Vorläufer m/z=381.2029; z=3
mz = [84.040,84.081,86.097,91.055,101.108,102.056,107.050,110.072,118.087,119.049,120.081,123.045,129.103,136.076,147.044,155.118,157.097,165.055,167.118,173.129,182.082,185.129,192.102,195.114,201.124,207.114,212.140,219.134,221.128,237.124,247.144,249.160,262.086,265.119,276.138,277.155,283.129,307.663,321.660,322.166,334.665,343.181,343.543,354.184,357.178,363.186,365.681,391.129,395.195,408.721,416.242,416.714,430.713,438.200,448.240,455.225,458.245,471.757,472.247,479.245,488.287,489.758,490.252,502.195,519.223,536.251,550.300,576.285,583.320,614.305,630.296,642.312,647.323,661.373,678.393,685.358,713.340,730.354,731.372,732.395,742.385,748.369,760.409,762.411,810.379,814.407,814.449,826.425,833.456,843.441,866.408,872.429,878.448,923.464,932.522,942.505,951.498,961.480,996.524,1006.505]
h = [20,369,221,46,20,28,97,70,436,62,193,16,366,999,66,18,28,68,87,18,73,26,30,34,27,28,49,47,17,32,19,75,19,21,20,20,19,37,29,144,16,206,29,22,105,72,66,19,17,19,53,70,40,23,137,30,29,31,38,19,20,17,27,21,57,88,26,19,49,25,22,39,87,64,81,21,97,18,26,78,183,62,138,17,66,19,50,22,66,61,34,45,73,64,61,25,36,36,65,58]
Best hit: KM[Oxidation]NEKLYTV
Confidence: high, 99%
Formula: C50H84N12O16S | Matched intensity: 42% | Cleavages seen: 6 of 8 | Species: Homo sapiens | Order not fixed by the main ion series: K1-M2, N3-E4
Matched peaks: {"y(1)": 118.087, "y(2)": 219.134, "b(2)": 276.138, "b(4)": 519.223, "b(5)": 647.323, "b(6)": 760.409, "b(7)": 923.464, "y(2)-H2O": 201.124, "b(2)-CH4SO": 212.140, "b(4)-CH4SO": 455.225, "b(4)-NH3": 502.195, "b(5)-CH4SO": 583.320, "b(5)-NH3": 630.296, "b(6)-H2O": 742.385, "b(8)-H2O": 1006.505, "a(1)": 101.108, "internal-M[Oxidation]NE": 391.129, "imm(K-NH3)": 84.081, "imm(L/I)": 86.097, "imm(E)": 102.056, "imm(Y)": 136.076}

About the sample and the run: Biological source: Homo sapiens. Conditions of this sample: extract: MHC class I immunoprecipitated peptides. The peptides were not produced by a protease digestion step. Spectrometer: orbitrap.